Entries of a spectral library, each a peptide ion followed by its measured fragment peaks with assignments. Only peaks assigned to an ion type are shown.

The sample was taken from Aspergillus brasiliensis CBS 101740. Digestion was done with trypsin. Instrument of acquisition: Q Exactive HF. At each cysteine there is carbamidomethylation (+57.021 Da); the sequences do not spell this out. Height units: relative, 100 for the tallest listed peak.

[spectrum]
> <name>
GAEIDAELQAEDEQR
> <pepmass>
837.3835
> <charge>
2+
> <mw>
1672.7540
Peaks
[129.066,46] (b2)
[258.108,100] (b3)
[875.379,47] (y7)
[988.465,82] (y8)
[1117.521,59] (y9)
[1188.544,76] (y10)
[1303.573,100] (y11)
Posterior probability: 99%

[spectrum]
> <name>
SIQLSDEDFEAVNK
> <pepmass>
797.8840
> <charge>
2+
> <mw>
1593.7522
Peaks
[120.081,4] (imm(F))
[129.102,18] (y1-H2O)
[147.112,10] (y1)
[173.128,100] (a2)
[201.123,43] (b2)
[214.155,20] (internal IQ-CO)
[242.150,16] (internal IQ)
[244.130,10] (y2-NH3)
[261.155,48] (y2)
[300.153,12] (internal EAV)
[329.181,73] (b3)
[360.223,16] (y3)
[431.261,29] (y4)
[442.265,9] (b4)
[463.182,7] (internal DFEA)
[560.304,12] (y5)
[688.818,23] (y12-H2O++)
[707.372,14] (y6)
[822.399,17] (y7)
[951.443,16] (y8)
[1066.462,13] (y9)
[1153.498,70] (y10)
[1266.580,36] (y11)
[1377.610,13] (y12-NH3)
[1394.630,10] (y12)
Posterior probability: 99%

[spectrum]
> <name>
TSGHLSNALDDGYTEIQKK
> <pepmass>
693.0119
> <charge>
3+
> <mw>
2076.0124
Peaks
[242.149,19] (internal IQ)
[275.207,20] (y2)
[383.166,24] (b4)
[403.266,20] (y3)
[516.347,25] (y4)
[645.392,28] (y5)
[697.320,22] (b7)
[746.438,50] (y6)
[751.342,25] (b8-NH3)
[768.355,100] (b8)
[791.388,20] (y14++)
[966.520,36] (y8)
[1081.553,34] (y9)
[1196.570,46] (y10)
Posterior probability: 99%

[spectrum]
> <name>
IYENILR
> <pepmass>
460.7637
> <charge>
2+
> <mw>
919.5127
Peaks
[86.097,100] (imm(L/I))
[136.076,46] (imm(Y))
[175.118,17] (y1)
[199.180,11] (internal IL-CO)
[227.175,4] (internal IL)
[244.093,4] (internal EN)
[249.159,31] (a2)
[277.155,5] (b2)
[288.202,5] (y2)
[515.331,15] (y4)
[644.372,40] (y5)
[807.431,21] (y6)
Posterior probability: 98%